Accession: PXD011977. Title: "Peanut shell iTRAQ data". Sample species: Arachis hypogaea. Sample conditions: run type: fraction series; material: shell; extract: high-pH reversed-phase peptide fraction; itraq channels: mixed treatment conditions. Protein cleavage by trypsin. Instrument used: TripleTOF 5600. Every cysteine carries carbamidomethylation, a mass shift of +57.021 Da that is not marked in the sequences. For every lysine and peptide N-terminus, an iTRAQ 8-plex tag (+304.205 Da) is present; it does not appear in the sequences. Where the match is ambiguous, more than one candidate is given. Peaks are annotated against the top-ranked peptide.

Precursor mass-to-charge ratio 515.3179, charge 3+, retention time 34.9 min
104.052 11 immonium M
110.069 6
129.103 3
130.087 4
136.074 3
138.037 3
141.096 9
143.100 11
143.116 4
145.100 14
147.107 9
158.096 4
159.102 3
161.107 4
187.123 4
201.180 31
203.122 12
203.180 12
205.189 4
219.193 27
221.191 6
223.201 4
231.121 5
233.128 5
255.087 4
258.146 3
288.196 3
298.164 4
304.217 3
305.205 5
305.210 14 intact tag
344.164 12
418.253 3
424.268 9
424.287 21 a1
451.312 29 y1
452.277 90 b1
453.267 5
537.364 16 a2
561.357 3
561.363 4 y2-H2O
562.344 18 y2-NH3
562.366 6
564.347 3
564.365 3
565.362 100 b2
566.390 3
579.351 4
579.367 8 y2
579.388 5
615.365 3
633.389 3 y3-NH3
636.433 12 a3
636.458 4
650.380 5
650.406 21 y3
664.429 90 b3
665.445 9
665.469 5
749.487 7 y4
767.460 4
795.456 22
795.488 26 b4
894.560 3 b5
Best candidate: FLVMVAQK
Posterior probability: 99%
Elemental formula: C58[13C]14H122N16[15N]2O16S
Calculated monoisotopic mass: 1542.9417 Da
Precursor error: -6.4 ppm
Bond coverage: 7 of 7
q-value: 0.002
From protein: Protein argonaute (Ahy_A07g031552, A0A445C479)
Location: 762-769
Species: Arachis hypogaea
Precursor neutral mass: 1542.932 Da